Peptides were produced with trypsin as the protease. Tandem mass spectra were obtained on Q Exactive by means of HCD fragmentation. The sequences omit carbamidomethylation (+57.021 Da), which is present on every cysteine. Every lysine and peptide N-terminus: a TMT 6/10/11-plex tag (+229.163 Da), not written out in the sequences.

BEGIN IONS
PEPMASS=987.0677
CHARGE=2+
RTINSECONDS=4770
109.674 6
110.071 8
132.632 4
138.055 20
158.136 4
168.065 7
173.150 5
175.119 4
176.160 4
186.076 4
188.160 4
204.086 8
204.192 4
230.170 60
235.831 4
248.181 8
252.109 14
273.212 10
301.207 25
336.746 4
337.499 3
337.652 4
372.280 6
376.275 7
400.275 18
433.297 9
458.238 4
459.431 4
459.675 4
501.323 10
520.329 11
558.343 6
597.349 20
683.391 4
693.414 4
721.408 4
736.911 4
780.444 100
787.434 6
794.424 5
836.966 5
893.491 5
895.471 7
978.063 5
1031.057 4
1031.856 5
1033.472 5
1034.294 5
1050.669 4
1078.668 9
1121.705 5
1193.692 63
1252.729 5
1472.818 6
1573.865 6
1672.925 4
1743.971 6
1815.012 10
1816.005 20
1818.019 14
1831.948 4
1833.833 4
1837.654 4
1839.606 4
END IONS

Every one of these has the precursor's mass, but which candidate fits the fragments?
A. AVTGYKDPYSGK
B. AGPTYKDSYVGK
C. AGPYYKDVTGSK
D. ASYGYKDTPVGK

Selected: A, AVTGYKDPYSGK. Matched b and y fragment ions: 21 for A, 5 for B, 5 for C and 5 for D.

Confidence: confident, 99%
Peaks accounted for: y1 at 376.275; y2 at 433.297; y3 at 520.329; y4 at 683.391; y5 at 780.444; y6 at 895.471; y7 at 1252.729; y9 at 1472.818; y9++ at 736.911; y10 at 1573.865; y10++ at 787.434; y11 at 1672.925; y11++ at 836.966; b1 at 301.207; b2 at 400.275; b3 at 501.323; b4 at 558.343; b5 at 721.408; b6 at 1078.668; b7 at 1193.692; b7++ at 597.349; a1 at 273.212; a2 at 372.280; a5 at 693.414; a6 at 1050.669; precursor-H2O++ at 978.063; tag ion at 230.170